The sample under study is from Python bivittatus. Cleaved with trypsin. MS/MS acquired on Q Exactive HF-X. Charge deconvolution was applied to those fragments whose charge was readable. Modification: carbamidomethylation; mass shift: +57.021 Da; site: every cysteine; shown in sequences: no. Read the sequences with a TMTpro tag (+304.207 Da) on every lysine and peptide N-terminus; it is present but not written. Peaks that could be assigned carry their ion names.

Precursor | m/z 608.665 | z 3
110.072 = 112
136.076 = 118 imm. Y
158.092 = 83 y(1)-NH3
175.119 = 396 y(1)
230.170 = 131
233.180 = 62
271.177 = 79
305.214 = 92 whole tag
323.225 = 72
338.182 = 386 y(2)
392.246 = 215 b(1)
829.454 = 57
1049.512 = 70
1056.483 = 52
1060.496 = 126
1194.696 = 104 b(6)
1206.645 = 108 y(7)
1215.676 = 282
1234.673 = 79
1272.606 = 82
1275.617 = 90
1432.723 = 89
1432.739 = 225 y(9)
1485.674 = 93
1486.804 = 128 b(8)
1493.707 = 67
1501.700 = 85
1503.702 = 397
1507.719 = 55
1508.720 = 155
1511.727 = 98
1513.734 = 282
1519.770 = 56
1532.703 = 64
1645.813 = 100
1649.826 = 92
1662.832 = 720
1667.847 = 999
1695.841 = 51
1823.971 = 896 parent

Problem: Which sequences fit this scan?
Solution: SPESGKYEYR
Probability correct: 99%

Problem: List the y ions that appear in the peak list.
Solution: y1, y2, y7 and y9.